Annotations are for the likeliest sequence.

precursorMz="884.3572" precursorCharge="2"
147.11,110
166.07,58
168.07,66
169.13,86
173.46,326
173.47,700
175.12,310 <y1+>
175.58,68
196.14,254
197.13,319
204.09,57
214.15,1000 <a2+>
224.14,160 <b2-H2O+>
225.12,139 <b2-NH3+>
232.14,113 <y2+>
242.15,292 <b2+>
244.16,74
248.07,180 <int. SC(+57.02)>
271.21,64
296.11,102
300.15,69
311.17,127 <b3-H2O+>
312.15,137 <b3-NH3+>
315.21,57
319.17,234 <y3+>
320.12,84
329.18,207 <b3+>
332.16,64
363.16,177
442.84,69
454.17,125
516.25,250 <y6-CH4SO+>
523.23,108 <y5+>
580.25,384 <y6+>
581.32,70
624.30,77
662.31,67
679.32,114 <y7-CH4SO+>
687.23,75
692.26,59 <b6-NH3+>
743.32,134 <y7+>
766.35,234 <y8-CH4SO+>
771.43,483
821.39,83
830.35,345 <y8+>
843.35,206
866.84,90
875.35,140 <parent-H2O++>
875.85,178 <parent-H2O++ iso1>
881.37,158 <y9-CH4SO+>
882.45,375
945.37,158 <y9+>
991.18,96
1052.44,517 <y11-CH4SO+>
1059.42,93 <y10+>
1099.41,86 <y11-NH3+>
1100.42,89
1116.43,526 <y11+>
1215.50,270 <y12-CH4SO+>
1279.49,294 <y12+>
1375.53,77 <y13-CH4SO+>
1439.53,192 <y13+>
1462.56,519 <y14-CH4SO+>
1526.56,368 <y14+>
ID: QISC(+57.02)YGNDSYGGM(+15.99)SGR
ID confidence: 99%
Mods: carbamidomethylation on C4 and oxidation on M13
Calculated mass: 1766.6988 Da
Precursor error: +0.6 ppm
Bond coverage: 13 of 15
Observed mass: 1766.700 Da

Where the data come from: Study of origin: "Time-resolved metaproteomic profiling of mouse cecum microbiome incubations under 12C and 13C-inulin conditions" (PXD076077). Cleaved with trypsin. Spectra were acquired by HCD fragmentation; the instrument was Orbitrap Fusion.